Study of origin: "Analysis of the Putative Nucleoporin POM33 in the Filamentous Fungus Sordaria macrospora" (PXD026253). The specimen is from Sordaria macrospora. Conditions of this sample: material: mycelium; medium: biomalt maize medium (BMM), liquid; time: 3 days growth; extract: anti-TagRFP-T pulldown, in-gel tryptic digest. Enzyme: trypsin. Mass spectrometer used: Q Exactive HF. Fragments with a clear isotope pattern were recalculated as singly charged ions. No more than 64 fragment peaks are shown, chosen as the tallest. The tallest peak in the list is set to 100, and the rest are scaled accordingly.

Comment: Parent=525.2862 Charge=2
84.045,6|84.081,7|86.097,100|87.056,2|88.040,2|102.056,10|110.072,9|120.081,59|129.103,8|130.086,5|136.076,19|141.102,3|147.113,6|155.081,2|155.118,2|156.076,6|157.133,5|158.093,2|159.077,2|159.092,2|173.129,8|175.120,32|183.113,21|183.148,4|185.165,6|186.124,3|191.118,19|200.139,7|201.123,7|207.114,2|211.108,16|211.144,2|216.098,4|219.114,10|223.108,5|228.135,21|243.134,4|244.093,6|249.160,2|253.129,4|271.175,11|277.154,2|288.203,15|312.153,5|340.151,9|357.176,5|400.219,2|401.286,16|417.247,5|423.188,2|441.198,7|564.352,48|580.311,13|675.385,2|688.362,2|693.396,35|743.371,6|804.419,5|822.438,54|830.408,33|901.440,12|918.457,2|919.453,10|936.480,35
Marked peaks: 175.120 -> y1 +R; 288.203 -> y2 +L; 401.286 -> y3 +I; 564.352 -> y4 +Y; 693.396 -> y5 +E; 822.438 -> y6 +E; 936.480 -> y7 +N; 228.135 -> b2 +LN; 357.176 -> b3 +E; 158.093 -> y1-NH3; 271.175 -> y2-NH3; 675.385 -> y5-H2O; 804.419 -> y6-H2O; 919.453 -> y7-NH3; 211.108 -> b2-NH3; 340.151 -> b3-NH3; 200.139 -> a2; 216.098 -> internal-NE-CO; 244.093 -> internal-NE; 249.160 -> internal-YI-CO; 277.154 -> internal-YI; 84.045 -> Imm-E-H2O; 86.097 -> Imm-L/I; 87.056 -> Imm-N; 102.056 -> Imm-E; 136.076 -> Imm-Y
Assignment: LNEEYILR [99%]
Molecular formula: C47H76N12O15
Calculated monoisotopic mass: 1048.5553 Da
Mass error: +2.4 ppm
Matched intensity: 61%
From protein: Biotin carboxylase (SMACR_09567, A0A8S8ZG96)
Position in protein: 2153-2160
Protein's organism: Sordaria macrospora
Order not shown by the fragments: none